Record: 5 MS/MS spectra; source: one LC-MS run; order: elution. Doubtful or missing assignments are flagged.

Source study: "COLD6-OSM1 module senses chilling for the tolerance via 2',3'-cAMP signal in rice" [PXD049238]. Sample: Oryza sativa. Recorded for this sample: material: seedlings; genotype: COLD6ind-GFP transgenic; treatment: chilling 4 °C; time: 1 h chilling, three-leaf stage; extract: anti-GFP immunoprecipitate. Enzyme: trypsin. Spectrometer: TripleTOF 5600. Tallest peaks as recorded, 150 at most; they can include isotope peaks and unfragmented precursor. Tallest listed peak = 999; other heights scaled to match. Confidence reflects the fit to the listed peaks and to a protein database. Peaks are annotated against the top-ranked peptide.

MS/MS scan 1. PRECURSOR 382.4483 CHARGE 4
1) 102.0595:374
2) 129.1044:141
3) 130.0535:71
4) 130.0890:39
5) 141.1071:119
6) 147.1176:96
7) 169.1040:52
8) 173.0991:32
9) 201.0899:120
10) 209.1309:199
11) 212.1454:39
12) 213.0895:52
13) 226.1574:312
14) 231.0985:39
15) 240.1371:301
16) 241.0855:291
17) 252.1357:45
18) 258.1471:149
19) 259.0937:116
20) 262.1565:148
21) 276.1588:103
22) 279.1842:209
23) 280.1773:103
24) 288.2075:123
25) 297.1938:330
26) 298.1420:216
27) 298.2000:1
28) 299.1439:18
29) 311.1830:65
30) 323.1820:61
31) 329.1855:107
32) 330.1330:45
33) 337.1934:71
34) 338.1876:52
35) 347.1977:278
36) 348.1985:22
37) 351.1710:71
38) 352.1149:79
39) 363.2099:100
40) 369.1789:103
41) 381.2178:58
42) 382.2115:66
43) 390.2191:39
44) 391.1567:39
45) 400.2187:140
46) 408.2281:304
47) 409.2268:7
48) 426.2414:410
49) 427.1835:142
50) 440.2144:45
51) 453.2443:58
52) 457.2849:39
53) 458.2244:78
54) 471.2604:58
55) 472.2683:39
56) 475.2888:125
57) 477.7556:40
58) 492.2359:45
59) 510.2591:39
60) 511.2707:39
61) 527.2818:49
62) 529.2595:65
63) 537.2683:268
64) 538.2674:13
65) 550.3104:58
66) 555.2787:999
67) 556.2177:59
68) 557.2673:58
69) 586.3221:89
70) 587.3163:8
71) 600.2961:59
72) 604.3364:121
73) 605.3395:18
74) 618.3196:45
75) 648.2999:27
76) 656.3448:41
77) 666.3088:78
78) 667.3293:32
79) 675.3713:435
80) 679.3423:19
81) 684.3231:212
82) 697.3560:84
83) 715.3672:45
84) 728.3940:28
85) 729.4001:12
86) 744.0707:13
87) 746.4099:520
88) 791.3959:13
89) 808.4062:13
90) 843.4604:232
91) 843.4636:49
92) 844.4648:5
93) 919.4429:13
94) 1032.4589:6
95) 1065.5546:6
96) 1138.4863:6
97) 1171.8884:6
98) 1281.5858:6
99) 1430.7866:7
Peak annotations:
- 129.1044: y1-H2O
- 130.0890: y1-NH3
- 201.0899: int AE
- 209.1309: b2-NH3
- 226.1574: b2
- 231.0985: int EE-CO
- 240.1371: int PAA
- 241.0855: int EE-H2O
- 258.1471: y2-H2O
- 259.0937: int EE
- 276.1588: y2
- 279.1842: b3-H2O
- 297.1938: b3
- 298.1420: int PAE
- 298.2000: b3 M+1
- 299.1439: int PAE M+1
- 329.1855: y3-H2O
- 330.1330: int AEE
- 338.1876: y6 2+
- 347.1977: y3
- 348.1985: y3 M+1
- 369.1789: int EPAA
- 400.2187: int AAEK
- 408.2281: b4-H2O
- 426.2414: b4
- 427.1835: int PAEE
- 457.2849: y4-H2O
- 458.2244: int EKAE
- 475.2888: y4
- 477.7556: y9-H2O 2+
- 527.2818: a5
- 537.2683: b5-H2O
- 538.2674: b5-H2O M+1
- 555.2787: b5
- 586.3221: y5-H2O
- 587.3163: y5-NH3
- 604.3364: y5
- 605.3395: y5 M+1
- 666.3088: b6-H2O
- 675.3713: y6
- 684.3231: b6
- 728.3940: y7-H2O
- 729.4001: y7-H2O M+1
- 746.4099: y7
- 843.4604: y8
- 844.4648: y8 M+1
Ranking:
* KPAEEEPAAEKAEK - 99%
Calculated monoisotopic mass: 1525.7624 Da; Bond coverage: 11 of 13

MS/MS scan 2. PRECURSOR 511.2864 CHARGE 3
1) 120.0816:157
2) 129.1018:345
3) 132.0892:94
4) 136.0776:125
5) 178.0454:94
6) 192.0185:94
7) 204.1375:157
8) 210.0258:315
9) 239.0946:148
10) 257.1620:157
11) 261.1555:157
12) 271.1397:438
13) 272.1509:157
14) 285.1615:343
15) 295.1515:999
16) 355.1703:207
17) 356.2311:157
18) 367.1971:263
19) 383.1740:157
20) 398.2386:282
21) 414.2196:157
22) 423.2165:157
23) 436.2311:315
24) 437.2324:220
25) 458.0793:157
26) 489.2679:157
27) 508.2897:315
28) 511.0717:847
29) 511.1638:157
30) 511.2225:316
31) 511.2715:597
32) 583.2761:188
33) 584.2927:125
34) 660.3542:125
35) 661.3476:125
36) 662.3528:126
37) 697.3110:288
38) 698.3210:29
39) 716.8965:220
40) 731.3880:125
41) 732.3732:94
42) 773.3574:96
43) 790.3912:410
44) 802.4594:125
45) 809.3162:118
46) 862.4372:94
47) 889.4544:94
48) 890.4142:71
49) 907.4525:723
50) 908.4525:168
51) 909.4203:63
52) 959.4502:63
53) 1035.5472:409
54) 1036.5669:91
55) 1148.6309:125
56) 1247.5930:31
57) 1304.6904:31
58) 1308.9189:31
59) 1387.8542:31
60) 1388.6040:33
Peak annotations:
- 129.1018: a2
- 136.0776: immonium Y
- 204.1375: y2
- 271.1397: b3
- 367.1971: y3
- 398.2386: int GNLL
- 583.2761: y5
- 697.3110: y6
- 716.8965: y13 2+
- 907.4525: y8
- 908.4525: y8 M+1
- 1035.5472: y9
- 1148.6309: y10
Ranking:
* VGNLLKPLNSEYGK - 99%
Calculated monoisotopic mass: 1530.8406 Da; Bond coverage: 9 of 13

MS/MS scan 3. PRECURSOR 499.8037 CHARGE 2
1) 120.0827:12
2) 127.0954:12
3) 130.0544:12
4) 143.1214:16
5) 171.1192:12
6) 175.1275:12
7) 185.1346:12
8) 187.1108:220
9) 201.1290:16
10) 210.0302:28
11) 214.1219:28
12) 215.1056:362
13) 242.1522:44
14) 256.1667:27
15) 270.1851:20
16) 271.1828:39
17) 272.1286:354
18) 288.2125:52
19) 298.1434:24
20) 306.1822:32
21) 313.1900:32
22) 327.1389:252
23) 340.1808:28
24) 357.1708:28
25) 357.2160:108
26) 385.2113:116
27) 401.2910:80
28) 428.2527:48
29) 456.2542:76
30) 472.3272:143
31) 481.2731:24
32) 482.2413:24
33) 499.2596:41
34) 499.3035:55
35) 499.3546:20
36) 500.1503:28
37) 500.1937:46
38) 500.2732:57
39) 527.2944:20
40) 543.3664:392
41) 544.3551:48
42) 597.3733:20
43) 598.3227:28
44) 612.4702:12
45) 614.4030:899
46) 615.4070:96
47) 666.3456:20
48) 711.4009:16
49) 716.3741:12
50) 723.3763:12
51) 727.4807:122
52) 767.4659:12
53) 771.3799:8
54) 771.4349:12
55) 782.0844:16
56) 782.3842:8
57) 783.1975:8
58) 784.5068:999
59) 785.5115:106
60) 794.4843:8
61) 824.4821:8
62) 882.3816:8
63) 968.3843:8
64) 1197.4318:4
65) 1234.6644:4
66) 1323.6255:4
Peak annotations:
- 187.1108: a2
- 214.1219: int AAA
- 215.1056: b2
- 242.1522: int GLA
- 256.1667: int LAA
- 270.1851: int VGL
- 271.1828: y2-NH3
- 272.1286: b3
- 313.1900: int GLAA
- 357.2160: a4
- 385.2113: b4
- 401.2910: y3
- 428.2527: a5
- 456.2542: b5
- 472.3272: y4
- 527.2944: b6
- 543.3664: y5
- 597.3733: y6-NH3
- 598.3227: b7
- 614.4030: y6
- 615.4070: y6 M+1
- 711.4009: b8
- 727.4807: y7
- 784.5068: y8
- 785.5115: y8 M+1
- 824.4821: b9
Ranking:
* DVGLAAALIR - 99%
Calculated monoisotopic mass: 997.5920 Da; Bond coverage: 8 of 9

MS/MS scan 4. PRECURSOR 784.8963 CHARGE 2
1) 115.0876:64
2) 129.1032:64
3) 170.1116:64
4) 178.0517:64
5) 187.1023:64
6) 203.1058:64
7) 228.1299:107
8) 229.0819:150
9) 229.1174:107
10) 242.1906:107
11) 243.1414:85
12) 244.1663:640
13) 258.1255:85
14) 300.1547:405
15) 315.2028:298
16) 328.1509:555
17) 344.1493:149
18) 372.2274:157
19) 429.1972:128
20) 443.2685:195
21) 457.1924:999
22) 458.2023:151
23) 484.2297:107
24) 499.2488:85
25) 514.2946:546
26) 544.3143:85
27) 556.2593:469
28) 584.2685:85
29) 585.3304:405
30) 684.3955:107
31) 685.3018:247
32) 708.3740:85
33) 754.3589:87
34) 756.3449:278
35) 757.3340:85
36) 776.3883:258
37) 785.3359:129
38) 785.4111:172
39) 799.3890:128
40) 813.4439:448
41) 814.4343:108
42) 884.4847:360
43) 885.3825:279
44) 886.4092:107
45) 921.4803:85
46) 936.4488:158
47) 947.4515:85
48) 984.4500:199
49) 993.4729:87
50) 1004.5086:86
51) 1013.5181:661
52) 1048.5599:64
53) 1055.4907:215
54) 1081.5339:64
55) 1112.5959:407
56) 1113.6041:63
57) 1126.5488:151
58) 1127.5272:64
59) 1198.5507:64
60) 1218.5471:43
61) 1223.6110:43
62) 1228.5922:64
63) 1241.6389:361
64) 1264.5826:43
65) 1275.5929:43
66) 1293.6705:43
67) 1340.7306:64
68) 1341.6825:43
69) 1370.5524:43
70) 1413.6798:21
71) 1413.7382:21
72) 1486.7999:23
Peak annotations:
- 129.1032: y1-H2O
- 229.0819: b2
- 229.1174: int VE
- 244.1663: y2
- 300.1547: a3
- 315.2028: y3
- 328.1509: b3
- 372.2274: y4
- 429.1972: a4
- 443.2685: y5
- 457.1924: b4
- 514.2946: y6
- 556.2593: b5
- 585.3304: y7
- 684.3955: y8
- 685.3018: b6
- 756.3449: b7
- 776.3883: precursor-NH3 2+
- 813.4439: y9
- 884.4847: y10
- 885.3825: b8
- 984.4500: b9
- 1013.5181: y11
- 1055.4907: b10
- 1112.5959: y12
- 1113.6041: y12 M+1
- 1223.6110: y13-H2O
- 1241.6389: y13
- 1340.7306: y14
Ranking:
* (+42.01)-ADVEVEAEVAAAGAPK - 99%
Calculated monoisotopic mass: 1567.7730 Da; Bond coverage: 13 of 15

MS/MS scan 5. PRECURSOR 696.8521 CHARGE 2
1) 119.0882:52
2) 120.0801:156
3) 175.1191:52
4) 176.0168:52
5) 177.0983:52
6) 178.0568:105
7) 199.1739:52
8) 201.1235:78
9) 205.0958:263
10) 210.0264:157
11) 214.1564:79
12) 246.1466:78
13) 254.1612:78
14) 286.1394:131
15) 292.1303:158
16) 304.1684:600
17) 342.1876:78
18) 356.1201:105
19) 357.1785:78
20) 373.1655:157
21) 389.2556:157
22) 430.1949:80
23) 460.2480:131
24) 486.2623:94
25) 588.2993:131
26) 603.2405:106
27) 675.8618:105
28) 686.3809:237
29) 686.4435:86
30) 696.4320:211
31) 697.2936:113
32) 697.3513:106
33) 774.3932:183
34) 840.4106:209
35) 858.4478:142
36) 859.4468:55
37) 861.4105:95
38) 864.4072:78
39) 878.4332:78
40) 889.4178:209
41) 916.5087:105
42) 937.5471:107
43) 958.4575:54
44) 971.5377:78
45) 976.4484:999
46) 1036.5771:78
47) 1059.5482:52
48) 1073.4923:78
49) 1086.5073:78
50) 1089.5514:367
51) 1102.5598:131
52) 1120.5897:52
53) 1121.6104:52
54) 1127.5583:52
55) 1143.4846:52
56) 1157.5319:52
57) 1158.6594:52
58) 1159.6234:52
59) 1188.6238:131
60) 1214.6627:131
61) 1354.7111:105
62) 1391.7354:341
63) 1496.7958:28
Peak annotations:
- 120.0801: immonium F
- 175.1191: y1
- 201.1235: int IS
- 205.0958: b2
- 286.1394: int GLD
- 304.1684: b3
- 460.2480: y4
- 486.2623: b5-H2O
- 588.2993: y5
- 774.3932: y6
- 889.4178: y7
- 958.4575: y8-H2O
- 976.4484: y8
- 1086.5073: b10-NH3
- 1089.5514: y9
- 1188.6238: y10
Ranking:
* GFVISDWQGLDR - 50%
* GFVISDWQGIDR - 50%
Leucine and isoleucine cannot be told apart here.